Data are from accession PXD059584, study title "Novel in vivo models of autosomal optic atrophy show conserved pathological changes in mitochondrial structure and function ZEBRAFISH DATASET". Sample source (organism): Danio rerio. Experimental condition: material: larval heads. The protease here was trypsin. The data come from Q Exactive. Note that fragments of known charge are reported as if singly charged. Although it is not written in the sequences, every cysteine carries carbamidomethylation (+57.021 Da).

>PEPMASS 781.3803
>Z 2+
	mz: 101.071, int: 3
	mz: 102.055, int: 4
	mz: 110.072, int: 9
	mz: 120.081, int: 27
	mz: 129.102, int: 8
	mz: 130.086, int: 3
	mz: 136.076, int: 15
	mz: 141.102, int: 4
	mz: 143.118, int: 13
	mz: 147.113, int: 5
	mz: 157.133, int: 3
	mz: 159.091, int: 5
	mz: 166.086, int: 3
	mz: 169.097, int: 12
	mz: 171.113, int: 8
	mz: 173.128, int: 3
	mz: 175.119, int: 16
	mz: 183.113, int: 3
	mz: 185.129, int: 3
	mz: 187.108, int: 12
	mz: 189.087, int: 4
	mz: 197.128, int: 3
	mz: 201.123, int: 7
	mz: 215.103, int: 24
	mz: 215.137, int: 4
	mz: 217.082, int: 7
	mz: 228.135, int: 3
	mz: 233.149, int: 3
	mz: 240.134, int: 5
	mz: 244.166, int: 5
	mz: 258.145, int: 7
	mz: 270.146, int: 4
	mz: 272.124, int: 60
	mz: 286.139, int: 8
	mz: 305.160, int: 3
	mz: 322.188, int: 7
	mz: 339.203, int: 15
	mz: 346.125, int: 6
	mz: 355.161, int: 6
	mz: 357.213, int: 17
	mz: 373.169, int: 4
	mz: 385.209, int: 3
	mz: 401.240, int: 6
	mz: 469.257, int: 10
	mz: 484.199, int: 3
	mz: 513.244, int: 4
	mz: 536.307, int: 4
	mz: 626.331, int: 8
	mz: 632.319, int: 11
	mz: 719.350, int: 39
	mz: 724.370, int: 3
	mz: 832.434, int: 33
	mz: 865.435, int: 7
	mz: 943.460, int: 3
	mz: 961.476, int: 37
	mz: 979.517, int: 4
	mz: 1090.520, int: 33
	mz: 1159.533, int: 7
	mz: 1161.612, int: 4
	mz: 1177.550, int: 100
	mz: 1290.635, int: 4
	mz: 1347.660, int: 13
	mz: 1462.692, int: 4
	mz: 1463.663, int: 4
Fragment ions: 175.119: y1, 322.188: y2, 469.257: y3, 632.319: y4, 719.350: y5, 832.434: y6, 961.476: y7, 1090.520: y8, 1177.550: y9, 1290.635: y10, 1347.660: y11, 1462.692: y12, 215.103: b2, 272.124: b3, 385.209: b4, 305.160: y2-NH3, 943.460: y7-H2O, 1159.533: y9-H2O, 187.108: a2, 357.213: a4, 143.118: GL-CO internal, 171.113: GL internal, 173.128: LS-CO internal, 183.113: LS-H2O internal, 189.087: SE-CO internal, 201.123: LS internal, 217.082: SE internal, 240.134: GLS-H2O internal, 258.145: GLS internal, 286.139: DGL internal, 346.125: SEE internal, 373.169: DGLS internal, 102.055: imm E, 120.081: imm F, 136.076: imm Y
Rank 1: VDGLSEEISYFFR
Confidence: 0.99
Chemical formula: C72H104N16O23; Calculated mass: 1560.7460 Da; Bond coverage: 12 of 12; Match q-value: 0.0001; Neutral mass: 1560.746 Da